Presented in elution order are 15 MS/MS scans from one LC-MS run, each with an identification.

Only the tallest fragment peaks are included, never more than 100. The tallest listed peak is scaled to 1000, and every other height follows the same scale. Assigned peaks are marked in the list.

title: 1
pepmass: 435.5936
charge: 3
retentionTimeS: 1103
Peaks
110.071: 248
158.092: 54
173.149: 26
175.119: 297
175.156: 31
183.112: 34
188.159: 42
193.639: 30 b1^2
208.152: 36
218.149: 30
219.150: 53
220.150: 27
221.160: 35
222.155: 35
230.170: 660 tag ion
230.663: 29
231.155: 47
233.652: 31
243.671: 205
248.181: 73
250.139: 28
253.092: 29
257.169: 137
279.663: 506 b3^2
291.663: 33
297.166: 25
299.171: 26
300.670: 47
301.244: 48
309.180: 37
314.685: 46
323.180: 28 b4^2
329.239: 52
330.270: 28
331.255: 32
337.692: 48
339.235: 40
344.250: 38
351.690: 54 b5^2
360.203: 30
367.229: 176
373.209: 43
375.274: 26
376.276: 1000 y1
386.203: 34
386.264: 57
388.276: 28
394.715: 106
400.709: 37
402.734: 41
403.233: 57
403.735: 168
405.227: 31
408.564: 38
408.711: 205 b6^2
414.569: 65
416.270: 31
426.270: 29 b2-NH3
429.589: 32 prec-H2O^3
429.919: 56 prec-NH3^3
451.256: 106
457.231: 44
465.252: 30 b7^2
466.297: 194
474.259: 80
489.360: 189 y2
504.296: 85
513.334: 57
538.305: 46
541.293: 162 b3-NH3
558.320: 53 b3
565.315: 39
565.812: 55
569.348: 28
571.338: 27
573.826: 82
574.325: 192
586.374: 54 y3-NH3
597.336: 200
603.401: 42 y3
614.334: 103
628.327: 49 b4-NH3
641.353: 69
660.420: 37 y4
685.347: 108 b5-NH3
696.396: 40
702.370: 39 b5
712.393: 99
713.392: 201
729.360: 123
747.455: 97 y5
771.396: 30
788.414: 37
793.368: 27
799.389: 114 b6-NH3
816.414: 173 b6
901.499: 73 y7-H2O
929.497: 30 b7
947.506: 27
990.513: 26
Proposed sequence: [TMT6plex]-RGDSGNIK[TMT6plex]
Reliability: 99%
Modifications: a TMT 6/10/11-plex tag on the N-terminus and a TMT 6/10/11-plex tag on K8; Precursor mass error: -1.9 ppm; Matched intensity: 43%; Cleavages seen: 6 of 7

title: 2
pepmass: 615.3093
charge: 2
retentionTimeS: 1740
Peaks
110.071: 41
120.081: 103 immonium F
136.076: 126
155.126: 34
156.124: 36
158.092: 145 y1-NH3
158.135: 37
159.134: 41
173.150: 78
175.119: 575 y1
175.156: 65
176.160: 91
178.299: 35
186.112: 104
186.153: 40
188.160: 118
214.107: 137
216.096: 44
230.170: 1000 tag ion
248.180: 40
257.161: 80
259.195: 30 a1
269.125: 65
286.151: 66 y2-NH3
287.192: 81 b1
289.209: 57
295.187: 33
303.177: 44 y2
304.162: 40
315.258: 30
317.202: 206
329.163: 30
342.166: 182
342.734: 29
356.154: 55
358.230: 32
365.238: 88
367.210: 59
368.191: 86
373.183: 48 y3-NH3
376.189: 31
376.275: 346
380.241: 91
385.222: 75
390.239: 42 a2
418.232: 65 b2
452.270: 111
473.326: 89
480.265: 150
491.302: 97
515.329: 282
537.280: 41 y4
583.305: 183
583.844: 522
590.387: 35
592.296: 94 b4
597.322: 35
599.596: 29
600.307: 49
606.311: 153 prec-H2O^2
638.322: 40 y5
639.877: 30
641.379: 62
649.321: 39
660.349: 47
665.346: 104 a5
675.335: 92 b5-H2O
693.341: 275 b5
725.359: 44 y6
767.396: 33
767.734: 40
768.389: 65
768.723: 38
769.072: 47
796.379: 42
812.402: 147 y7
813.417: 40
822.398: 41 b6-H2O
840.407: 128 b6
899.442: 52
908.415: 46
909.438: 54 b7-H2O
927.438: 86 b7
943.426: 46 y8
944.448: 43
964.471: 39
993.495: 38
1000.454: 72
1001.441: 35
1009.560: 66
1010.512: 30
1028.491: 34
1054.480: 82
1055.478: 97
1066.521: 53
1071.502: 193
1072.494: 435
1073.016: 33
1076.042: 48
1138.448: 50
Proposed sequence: [TMT6plex]-GMSSTFSQR
Reliability: 99%
Modifications: a TMT 6/10/11-plex tag on the N-terminus; Precursor mass error: -2.7 ppm; Matched intensity: 36%; Cleavages seen: 8 of 8

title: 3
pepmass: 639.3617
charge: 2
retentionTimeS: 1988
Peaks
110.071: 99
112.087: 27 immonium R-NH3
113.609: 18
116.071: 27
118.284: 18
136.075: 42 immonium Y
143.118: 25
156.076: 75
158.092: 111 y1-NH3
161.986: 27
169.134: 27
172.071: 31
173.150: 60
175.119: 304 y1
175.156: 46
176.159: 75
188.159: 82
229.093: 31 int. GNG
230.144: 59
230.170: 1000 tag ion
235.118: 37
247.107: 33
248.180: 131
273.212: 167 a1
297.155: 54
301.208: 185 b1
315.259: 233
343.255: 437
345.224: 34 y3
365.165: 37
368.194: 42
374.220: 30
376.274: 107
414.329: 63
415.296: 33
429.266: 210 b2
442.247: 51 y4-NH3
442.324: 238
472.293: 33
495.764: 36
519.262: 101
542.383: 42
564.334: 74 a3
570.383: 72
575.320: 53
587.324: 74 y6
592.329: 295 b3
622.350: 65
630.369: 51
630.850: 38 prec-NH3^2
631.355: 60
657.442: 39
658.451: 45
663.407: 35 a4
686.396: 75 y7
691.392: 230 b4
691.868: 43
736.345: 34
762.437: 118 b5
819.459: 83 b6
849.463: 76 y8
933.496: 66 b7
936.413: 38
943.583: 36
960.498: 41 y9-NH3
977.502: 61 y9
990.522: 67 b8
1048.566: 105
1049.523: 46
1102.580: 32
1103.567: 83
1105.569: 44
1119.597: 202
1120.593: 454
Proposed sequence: [TMT6plex]-AQYVAGNGLR
Reliability: 99%
Modifications: a TMT 6/10/11-plex tag on the N-terminus; Precursor mass error: -0.2 ppm; Matched intensity: 48%; Cleavages seen: 9 of 9

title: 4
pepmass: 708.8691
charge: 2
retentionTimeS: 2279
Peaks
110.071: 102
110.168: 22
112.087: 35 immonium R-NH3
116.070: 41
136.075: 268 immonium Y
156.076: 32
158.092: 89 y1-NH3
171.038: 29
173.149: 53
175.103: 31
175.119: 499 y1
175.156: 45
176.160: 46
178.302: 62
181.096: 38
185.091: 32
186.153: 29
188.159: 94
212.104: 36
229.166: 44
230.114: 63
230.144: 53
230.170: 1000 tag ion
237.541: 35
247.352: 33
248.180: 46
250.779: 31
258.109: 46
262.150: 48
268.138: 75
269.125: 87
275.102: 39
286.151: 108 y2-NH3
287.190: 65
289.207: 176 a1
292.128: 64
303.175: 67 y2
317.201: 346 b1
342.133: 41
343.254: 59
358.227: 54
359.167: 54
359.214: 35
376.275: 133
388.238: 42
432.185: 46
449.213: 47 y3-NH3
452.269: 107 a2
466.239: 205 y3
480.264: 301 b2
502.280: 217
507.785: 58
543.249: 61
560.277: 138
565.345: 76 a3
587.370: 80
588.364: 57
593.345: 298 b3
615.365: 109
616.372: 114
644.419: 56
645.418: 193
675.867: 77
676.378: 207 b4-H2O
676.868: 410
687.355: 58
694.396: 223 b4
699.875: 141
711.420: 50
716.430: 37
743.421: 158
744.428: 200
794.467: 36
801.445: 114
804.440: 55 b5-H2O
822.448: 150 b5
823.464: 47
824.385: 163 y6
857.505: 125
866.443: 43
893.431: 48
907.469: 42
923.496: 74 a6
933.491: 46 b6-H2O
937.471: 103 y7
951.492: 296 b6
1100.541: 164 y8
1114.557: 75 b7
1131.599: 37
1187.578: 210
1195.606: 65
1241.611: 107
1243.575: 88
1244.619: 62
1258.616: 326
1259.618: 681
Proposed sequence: [TMT6plex]-SYLTQEYQR
Reliability: 99%
Modifications: a TMT 6/10/11-plex tag on the N-terminus; Precursor mass error: -0.8 ppm; Matched intensity: 46%; Cleavages seen: 8 of 8
Probable second peptide in the scan: [TMT6plex]-SANLQLPSNSR [z=2] - 262.15 [y2], 388.24 [b2], 502.28 [b3], 560.28 [y5], 615.37 [b4], 743.42 [b5]

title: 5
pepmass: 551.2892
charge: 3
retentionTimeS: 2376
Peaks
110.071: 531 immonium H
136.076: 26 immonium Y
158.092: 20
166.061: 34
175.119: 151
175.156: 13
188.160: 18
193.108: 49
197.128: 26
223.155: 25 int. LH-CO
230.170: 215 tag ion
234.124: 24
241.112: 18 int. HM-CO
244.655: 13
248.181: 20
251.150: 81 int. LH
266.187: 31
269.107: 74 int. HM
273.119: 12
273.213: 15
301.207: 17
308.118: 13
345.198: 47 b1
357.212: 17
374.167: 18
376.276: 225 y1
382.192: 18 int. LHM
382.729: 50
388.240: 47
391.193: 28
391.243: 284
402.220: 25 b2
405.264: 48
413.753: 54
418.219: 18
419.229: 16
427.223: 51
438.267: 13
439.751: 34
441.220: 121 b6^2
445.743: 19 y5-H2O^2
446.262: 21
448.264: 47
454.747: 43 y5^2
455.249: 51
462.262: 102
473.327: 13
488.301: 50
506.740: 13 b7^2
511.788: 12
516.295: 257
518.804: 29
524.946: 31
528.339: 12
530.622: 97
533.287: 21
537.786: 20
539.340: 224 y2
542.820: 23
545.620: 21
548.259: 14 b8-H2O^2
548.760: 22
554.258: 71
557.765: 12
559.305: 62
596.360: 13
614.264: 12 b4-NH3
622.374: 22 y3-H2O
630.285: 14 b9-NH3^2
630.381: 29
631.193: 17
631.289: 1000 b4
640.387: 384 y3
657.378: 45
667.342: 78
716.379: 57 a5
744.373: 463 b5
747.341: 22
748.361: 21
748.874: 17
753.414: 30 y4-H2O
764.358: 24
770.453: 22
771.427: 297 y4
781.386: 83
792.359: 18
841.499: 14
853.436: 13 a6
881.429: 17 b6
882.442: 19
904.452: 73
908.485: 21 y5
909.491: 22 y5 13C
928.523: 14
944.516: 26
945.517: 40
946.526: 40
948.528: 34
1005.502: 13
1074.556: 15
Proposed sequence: [TMT6plex]-DGNDLHMTYK[TMT6plex]
Reliability: 99%
Modifications: a TMT 6/10/11-plex tag on the N-terminus and a TMT 6/10/11-plex tag on K10; Precursor mass error: +1.0 ppm; Matched intensity: 59%; Cleavages seen: 8 of 9

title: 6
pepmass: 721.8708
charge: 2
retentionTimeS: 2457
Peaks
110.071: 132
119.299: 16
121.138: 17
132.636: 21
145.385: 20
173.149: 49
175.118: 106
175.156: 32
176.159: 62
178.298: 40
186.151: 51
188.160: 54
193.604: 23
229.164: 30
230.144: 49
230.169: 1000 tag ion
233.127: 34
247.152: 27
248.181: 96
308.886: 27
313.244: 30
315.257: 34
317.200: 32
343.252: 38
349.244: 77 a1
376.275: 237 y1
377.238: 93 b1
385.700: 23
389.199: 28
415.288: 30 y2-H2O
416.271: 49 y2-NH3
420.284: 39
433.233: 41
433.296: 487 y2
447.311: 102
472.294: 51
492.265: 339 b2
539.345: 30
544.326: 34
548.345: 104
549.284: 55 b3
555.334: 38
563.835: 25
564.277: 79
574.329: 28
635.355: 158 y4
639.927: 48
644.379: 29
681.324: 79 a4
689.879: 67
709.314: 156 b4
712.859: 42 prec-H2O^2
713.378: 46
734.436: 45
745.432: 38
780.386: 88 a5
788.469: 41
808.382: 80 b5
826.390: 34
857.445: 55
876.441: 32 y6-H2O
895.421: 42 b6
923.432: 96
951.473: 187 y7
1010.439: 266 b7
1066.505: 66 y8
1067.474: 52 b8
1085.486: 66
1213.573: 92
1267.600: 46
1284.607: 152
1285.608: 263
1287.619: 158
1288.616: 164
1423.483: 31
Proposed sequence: [TMT6plex]-FDGC[Carbamidomethyl]VSDGK[TMT6plex]
Reliability: 99%
Modifications: a TMT 6/10/11-plex tag on the N-terminus, carbamidomethylation on C4 and a TMT 6/10/11-plex tag on K9; Precursor mass error: -0.5 ppm; Matched intensity: 54%; Cleavages seen: 8 of 8

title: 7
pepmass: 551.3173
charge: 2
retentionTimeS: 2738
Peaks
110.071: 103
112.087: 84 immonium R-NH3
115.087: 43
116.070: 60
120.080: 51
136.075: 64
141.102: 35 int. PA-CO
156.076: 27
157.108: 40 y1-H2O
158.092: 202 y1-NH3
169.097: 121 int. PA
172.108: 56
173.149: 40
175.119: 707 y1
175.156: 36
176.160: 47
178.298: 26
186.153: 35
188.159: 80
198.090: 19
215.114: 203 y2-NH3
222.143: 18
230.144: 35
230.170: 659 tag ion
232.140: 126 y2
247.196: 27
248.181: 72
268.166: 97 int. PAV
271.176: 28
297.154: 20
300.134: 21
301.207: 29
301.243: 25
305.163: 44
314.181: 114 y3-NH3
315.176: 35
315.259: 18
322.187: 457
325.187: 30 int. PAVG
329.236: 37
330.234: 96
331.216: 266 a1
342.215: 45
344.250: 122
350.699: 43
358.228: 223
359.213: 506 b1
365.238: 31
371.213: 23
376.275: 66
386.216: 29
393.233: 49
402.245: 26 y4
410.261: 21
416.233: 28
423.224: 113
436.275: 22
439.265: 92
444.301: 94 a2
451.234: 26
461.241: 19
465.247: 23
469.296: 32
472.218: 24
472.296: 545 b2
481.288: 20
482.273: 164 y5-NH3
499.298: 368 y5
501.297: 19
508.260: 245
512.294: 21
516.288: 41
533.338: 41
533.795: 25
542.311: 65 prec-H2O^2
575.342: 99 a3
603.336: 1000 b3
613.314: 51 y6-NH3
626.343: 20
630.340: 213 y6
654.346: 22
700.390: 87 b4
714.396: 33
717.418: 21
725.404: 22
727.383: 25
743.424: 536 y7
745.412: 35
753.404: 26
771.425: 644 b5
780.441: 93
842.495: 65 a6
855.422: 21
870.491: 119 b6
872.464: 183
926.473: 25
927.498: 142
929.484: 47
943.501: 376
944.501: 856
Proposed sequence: [TMT6plex]-ELMPAVGR
Reliability: 99%
Modifications: a TMT 6/10/11-plex tag on the N-terminus; Precursor mass error: -1.3 ppm; Matched intensity: 59%; Cleavages seen: 7 of 7

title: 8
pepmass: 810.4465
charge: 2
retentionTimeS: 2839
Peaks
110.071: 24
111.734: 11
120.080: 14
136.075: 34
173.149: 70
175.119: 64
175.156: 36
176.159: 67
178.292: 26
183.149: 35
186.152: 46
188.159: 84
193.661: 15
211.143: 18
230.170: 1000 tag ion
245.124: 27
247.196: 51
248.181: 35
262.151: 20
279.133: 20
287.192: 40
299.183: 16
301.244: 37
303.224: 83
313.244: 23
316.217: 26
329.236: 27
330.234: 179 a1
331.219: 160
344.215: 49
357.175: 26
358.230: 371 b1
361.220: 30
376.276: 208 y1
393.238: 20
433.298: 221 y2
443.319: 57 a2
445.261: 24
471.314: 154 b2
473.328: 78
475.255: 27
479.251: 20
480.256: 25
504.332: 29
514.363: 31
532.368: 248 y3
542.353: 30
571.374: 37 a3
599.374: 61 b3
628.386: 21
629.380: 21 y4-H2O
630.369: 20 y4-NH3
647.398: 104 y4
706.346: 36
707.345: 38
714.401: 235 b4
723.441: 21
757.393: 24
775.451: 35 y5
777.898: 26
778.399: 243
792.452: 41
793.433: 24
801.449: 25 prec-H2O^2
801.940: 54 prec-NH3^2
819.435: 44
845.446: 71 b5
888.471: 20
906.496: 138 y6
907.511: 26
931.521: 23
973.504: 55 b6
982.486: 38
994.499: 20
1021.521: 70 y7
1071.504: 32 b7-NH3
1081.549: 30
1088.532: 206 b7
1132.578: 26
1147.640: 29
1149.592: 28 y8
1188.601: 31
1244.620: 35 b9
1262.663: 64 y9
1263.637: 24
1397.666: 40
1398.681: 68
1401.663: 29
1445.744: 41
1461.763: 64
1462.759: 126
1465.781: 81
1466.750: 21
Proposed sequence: [TMT6plex]-QLQDMQDVGK[TMT6plex]
Reliability: 99%
Modifications: a TMT 6/10/11-plex tag on the N-terminus and a TMT 6/10/11-plex tag on K10; Precursor mass error: +1.9 ppm; Matched intensity: 57%; Cleavages seen: 9 of 9

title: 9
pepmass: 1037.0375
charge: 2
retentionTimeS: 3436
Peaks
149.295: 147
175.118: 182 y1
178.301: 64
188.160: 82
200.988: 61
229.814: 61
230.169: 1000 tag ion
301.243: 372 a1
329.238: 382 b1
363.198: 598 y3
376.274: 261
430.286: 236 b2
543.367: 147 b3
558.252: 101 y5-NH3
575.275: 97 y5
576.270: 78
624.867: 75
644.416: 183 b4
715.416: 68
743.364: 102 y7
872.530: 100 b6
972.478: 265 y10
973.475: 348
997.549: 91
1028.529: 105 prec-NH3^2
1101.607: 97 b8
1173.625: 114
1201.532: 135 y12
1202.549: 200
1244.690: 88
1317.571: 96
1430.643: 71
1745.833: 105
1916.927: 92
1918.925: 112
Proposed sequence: [TMT6plex]-VTLTLDNDAASPAPDTSR
Reliability: 99%
Modifications: a TMT 6/10/11-plex tag on the N-terminus; Precursor mass error: +0.8 ppm; Matched intensity: 65%; Cleavages seen: 10 of 17

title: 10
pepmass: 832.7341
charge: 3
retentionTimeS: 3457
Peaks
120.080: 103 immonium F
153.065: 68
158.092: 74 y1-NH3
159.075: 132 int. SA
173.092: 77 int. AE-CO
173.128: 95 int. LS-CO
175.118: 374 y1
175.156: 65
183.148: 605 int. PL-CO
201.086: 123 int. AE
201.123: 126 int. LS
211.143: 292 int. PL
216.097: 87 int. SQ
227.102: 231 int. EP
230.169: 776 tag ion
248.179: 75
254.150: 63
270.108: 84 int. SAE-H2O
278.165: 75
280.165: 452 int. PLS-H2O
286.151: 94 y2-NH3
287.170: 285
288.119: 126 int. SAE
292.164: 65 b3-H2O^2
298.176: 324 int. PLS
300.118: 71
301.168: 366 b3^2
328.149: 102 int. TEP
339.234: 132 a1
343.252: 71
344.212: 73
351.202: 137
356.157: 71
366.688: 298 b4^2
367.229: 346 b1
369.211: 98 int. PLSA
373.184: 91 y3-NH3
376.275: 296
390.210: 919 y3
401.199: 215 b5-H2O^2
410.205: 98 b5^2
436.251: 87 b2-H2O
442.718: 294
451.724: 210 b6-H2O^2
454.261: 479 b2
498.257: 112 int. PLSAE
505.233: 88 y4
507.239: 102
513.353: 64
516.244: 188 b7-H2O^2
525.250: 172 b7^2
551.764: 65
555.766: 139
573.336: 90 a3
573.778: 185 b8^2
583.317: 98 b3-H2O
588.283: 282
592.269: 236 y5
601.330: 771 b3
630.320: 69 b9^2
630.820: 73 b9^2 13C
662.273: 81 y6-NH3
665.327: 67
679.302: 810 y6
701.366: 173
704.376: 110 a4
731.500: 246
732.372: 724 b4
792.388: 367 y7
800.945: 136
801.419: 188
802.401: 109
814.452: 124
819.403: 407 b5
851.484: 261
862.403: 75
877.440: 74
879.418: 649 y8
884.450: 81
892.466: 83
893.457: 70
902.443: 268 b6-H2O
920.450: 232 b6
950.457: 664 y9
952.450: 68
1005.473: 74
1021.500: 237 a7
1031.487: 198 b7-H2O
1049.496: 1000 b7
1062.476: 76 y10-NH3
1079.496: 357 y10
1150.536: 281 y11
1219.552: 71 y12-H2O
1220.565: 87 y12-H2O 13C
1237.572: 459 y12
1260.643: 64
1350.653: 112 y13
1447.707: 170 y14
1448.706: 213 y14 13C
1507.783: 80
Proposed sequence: [TMT6plex]-HSFMSTEPLSAEASLSSDSQR
Reliability: 99%
Modifications: a TMT 6/10/11-plex tag on the N-terminus; Precursor mass error: +0.1 ppm; Matched intensity: 80%; Cleavages seen: 19 of 20
Probable second peptide in the scan: [TMT6plex]-NEDIIPTNYK[TMT6plex] [z=2] - 376.28 [y1], 588.28 [b3], 701.37 [b4], 814.45 [b5], 851.48 [y5]

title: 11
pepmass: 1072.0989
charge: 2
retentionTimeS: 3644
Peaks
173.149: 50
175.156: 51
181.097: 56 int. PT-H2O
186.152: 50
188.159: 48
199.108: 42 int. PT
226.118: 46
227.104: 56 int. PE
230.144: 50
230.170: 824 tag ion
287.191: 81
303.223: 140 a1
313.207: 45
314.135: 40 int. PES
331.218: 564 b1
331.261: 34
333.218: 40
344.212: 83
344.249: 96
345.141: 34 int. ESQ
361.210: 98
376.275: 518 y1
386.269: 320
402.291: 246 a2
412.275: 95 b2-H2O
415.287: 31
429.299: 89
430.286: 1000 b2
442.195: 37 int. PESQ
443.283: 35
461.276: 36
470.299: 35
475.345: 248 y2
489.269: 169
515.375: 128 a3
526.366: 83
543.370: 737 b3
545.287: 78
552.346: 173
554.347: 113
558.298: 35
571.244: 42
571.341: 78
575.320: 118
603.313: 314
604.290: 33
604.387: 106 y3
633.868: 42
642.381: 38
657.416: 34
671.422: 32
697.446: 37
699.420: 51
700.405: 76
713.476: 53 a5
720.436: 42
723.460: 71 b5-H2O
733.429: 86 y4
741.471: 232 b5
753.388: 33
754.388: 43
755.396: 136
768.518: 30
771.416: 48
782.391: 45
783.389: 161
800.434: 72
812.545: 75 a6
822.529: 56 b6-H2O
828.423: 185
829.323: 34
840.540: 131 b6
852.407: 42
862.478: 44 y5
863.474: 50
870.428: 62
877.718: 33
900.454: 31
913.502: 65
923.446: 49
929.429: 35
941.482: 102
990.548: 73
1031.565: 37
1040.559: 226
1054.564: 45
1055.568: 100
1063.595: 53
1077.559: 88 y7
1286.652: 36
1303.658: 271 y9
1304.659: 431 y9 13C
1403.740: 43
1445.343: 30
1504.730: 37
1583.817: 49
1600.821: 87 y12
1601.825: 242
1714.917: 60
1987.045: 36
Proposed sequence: [TMT6plex]-TVLPTVPESQEEEVK[TMT6plex]
Reliability: 99%
Modifications: a TMT 6/10/11-plex tag on the N-terminus and a TMT 6/10/11-plex tag on K15; Precursor mass error: +0.3 ppm; Matched intensity: 55%; Cleavages seen: 11 of 14

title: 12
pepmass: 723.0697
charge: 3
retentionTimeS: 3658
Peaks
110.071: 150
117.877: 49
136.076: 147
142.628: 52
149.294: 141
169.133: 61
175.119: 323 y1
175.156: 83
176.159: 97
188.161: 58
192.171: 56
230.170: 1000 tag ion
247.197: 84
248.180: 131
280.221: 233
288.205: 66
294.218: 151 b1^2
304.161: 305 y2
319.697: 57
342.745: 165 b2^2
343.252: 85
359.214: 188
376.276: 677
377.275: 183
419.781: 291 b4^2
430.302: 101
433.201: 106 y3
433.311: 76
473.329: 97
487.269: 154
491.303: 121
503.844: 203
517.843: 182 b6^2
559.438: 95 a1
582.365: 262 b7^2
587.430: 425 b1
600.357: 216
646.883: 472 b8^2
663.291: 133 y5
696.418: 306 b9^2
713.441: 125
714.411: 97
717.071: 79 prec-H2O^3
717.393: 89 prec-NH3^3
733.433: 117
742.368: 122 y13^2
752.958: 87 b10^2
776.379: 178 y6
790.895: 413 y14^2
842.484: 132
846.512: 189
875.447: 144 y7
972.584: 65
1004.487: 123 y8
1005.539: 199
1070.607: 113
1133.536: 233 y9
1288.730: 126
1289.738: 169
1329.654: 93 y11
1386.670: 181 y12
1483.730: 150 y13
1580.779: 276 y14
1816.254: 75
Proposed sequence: [TMT6plex]-K[TMT6plex]PPGPVEEVLTEEER
Reliability: 99%
Modifications: a TMT 6/10/11-plex tag on the N-terminus and a TMT 6/10/11-plex tag on K1; Precursor mass error: -3.0 ppm; Matched intensity: 56%; Cleavages seen: 12 of 14
Probable second peptide in the scan: [TMT6plex]-EQIIELDK[TMT6plex] [z=2] - 376.28 [y1], 487.27 [b2], 491.30 [y2], 600.36 [b3], 713.44 [b4], 733.43 [y4], 842.48 [b5], 846.51 [y5]

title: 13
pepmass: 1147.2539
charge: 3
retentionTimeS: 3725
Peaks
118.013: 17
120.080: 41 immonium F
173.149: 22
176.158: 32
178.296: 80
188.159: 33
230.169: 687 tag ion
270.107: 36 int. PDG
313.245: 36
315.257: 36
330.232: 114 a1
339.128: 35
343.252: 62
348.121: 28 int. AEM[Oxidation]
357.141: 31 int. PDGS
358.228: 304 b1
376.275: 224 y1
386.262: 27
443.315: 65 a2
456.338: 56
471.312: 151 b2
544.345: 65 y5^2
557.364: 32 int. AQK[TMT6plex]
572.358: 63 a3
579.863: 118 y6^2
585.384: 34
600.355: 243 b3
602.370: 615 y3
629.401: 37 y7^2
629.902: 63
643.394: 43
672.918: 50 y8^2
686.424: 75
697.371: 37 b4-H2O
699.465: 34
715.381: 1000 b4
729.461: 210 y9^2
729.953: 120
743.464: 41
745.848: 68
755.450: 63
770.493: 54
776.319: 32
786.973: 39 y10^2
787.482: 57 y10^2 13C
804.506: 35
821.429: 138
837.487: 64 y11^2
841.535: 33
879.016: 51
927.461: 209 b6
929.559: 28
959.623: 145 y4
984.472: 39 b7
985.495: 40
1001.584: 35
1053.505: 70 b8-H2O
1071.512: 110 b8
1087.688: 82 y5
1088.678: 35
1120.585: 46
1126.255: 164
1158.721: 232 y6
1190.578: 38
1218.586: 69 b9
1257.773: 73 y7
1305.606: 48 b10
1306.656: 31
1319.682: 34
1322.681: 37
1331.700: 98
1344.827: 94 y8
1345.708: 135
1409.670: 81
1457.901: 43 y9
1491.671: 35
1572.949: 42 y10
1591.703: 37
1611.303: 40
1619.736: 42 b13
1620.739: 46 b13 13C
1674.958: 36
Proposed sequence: [TMT6plex]-QLEDPDGSFSNAEM[Oxidation]TDLSVAQK[TMT6plex]PEK[TMT6plex]
Reliability: 99%
Modifications: a TMT 6/10/11-plex tag on the N-terminus, oxidation on M14, a TMT 6/10/11-plex tag on K22 and a TMT 6/10/11-plex tag on K25; Precursor mass error: -1.0 ppm; Matched intensity: 71%; Cleavages seen: 20 of 24

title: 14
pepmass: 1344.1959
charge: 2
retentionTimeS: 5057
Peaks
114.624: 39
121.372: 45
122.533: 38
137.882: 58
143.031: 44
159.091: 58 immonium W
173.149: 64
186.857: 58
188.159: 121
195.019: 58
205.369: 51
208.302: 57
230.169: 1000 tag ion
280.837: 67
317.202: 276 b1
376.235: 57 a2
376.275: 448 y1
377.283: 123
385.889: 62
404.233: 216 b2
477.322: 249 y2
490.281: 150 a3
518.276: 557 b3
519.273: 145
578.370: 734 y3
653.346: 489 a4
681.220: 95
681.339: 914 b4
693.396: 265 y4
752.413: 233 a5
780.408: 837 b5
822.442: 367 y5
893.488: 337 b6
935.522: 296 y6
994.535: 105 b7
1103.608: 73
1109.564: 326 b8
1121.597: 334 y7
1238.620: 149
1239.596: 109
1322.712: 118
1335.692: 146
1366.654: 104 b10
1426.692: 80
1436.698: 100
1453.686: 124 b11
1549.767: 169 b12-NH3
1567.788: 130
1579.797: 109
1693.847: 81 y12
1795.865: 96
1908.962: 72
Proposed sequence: [TMT6plex]-SSNYVLTDEQSLWIEDTTK[TMT6plex]
Reliability: 99%
Modifications: a TMT 6/10/11-plex tag on the N-terminus and a TMT 6/10/11-plex tag on K19; Precursor mass error: +1.1 ppm; Matched intensity: 79%; Cleavages seen: 17 of 18

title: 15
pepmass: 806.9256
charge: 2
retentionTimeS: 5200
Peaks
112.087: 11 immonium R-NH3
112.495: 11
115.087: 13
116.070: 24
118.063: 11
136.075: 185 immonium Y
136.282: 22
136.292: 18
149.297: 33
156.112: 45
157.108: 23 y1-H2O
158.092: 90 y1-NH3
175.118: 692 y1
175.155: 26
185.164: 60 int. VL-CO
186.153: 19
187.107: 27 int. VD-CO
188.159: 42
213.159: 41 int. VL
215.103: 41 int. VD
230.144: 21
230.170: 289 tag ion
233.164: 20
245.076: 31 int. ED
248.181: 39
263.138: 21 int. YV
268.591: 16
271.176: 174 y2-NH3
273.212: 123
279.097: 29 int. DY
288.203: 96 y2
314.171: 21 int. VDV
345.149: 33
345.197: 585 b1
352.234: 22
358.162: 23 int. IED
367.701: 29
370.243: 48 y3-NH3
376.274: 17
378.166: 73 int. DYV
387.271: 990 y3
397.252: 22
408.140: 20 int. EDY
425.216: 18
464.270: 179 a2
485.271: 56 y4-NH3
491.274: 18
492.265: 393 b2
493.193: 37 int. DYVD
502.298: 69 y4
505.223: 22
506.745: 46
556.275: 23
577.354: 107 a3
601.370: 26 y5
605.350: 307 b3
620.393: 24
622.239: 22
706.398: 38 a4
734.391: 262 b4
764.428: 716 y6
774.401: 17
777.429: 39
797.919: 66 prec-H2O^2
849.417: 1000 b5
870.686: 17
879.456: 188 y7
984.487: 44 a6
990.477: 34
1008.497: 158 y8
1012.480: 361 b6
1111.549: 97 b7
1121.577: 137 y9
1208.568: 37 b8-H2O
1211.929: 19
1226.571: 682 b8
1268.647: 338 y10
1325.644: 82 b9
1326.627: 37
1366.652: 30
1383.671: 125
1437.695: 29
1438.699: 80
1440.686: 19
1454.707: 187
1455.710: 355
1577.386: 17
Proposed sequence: [TMT6plex]-DFIEDYVDVLR
Reliability: 99%
Modifications: a TMT 6/10/11-plex tag on the N-terminus; Precursor mass error: +1.2 ppm; Matched intensity: 83%; Cleavages seen: 10 of 10

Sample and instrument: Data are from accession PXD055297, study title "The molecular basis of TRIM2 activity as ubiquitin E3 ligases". The study covers Homo sapiens and Mus musculus. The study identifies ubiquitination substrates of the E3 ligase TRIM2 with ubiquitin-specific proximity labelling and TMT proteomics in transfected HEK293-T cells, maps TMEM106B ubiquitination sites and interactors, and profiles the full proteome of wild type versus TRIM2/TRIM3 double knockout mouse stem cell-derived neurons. Conditions of this sample: method: TMT isobaric labelling, high pH reversed-phase fractionation, nanoLC-MS/MS DDA; fraction: fraction 10. Digest: trypsin. Peptides were fragmented with HCD.